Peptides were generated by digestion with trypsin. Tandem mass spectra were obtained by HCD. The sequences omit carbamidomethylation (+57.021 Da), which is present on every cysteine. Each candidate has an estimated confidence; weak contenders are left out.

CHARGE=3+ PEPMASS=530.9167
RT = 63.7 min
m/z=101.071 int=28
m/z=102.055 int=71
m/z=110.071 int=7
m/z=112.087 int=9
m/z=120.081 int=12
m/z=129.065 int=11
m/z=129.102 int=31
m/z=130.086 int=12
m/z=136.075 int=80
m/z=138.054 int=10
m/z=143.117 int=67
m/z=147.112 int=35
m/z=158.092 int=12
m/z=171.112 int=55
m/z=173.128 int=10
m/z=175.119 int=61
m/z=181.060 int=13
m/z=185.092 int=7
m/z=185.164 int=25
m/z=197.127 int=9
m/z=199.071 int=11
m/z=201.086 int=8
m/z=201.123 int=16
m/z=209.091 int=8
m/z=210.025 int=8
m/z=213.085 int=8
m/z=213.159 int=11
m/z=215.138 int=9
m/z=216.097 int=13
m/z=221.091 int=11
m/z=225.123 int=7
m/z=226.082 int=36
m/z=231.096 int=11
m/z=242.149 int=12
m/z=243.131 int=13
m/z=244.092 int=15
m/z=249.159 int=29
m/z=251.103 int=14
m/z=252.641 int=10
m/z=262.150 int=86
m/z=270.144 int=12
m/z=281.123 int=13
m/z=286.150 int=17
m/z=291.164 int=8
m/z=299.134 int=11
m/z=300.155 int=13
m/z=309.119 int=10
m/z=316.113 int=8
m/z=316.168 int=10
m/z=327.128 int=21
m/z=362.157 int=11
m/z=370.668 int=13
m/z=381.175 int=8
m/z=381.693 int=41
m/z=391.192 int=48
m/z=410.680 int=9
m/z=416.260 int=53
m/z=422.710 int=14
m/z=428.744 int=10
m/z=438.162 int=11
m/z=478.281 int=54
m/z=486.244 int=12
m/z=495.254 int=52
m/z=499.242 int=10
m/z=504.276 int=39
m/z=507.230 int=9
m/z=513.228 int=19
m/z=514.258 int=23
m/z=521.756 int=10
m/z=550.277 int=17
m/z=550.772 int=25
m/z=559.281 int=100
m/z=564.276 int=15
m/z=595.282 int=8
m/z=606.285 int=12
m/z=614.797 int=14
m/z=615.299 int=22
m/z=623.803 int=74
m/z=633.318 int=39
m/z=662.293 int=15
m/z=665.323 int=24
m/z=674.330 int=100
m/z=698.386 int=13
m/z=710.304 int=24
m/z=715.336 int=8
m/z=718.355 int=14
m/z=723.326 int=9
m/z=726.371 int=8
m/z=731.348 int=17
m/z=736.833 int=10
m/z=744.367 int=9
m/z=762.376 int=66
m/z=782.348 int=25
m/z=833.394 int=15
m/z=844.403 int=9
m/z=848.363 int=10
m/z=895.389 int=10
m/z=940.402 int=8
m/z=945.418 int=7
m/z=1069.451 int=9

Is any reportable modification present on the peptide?
The answer is no.

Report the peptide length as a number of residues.
A total of 13 residues.

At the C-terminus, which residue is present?
Arginine (R).

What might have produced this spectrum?
ENTEQRAEEIESR
Estimated confidence: 99%

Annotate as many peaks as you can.
ion	m/z
y11++	674.330
y9++	559.281
y2	262.150
y10++	623.803
a1	102.055
y1	175.119
y8++	495.254
y3	391.192
y5	633.318
y4	504.276
b2-H2O	226.082
imm. Q	101.071
y9-NH3++	550.772
y11-H2O++	665.323
b3-H2O	327.128
y12++	731.348
y9-H2O++	550.277
b2	244.092
y7	833.394
y10-H2O++	614.797
internal EI	243.131
b6-H2O++	370.668
a2	216.097
y1-NH3	158.092
y8-H2O++	486.244
internal TE	231.096
y4++	252.641
b9-H2O	1069.451
imm. R-NH3	112.087
internal EI-CO	215.138
internal AE	201.086
b8-H2O	940.402
internal TE-H2O	213.085
internal EI-H2O	225.123